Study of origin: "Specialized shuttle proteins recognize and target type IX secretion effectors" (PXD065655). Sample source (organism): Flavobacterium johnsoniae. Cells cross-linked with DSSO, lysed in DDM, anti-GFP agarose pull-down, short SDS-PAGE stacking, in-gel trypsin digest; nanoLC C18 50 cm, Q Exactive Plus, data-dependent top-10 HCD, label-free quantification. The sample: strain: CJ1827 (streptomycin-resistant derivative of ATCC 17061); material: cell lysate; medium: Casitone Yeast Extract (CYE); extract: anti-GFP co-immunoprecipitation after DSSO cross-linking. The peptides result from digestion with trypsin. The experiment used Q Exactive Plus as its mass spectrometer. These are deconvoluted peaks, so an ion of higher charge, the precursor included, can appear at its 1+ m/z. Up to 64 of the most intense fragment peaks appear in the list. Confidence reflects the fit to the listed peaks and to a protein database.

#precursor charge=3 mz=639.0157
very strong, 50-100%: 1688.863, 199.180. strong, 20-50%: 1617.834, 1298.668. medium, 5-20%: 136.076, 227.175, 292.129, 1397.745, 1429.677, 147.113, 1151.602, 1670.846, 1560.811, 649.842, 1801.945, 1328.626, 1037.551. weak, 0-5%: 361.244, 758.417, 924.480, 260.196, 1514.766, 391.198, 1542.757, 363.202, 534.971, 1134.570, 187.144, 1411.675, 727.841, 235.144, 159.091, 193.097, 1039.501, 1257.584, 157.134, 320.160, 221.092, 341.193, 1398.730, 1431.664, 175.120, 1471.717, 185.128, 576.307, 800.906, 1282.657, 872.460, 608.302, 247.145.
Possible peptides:
1. LIAGYVFNLDRYETIK, probability 99%
Mods: none
Formula: C90H139N21O25
Calculated mass: 1914.0251 Da
Share of listed intensity explained: 85%
Bond coverage: 12 of 15
Source protein: Type IX secretion system membrane protein PorP/SprF (Fjoh_3951, A5FCV6)
Protein's organism: Flavobacterium johnsoniae
Termini: one end was not made by the enzyme
Stretches of unproven order: D10-E13
Interpreted peaks: [(136.076, "Imm-Y"), (147.113, "y1"), (157.134, "int. IA-CO"), (185.128, "int. IA"), (193.097, "int. GY-CO"), (199.180, "a2"), (221.092, "int. GY"), (227.175, "b2"), (247.145, "int. VF"), (260.196, "y2"), (292.129, "int. AGY"), (320.160, "int. GYV"), (361.244, "y3"), (391.198, "int. AGYV"), (576.307, "y9 2+"), (649.842, "y10 2+"), (800.906, "y13-NH3 2+"), (924.480, "y7"), (1037.551, "y8"), (1134.570, "y9-NH3"), (1151.602, "y9"), (1298.668, "y10"), (1397.745, "y11"), (1560.811, "y12"), (1617.834, "y13"), (1670.846, "y14-H2O"), (1688.863, "y14"), (1801.945, "y15")]